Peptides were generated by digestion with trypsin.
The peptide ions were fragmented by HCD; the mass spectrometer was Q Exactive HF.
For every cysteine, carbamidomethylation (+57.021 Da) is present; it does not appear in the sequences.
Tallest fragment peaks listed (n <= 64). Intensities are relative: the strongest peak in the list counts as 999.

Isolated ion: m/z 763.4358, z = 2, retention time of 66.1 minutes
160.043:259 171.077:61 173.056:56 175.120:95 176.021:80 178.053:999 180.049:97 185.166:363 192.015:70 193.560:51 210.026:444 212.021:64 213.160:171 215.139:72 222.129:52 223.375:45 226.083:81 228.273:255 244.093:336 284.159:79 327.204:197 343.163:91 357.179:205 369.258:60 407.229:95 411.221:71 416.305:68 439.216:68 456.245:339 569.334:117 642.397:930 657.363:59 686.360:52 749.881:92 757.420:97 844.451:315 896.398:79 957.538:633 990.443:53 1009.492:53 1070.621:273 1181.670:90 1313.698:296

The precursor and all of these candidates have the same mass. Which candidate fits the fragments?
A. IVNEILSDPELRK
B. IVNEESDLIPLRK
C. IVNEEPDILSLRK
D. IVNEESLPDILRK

The answer is IVNEILSDPELRK, option A. Ion types: b and y; matched: 12 for A, 7 for B, 7 for C and 7 for D.

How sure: 0.99
Assignments: 185.166 [a2], 213.160 [b2], 226.083 [internal NE-18], 244.093 [internal NE], 327.204 [b3], 343.163 [internal VNE], 357.179 [internal NEI], 416.305 [y3], 439.216 [b4-17], 456.245 [b4], 569.334 [b5], 642.397 [y5], 657.363 [y11^2], 757.420 [y6], 844.451 [y7], 957.538 [y8], 1070.621 [y9], 1181.670 [y10-18], 1313.698 [y11]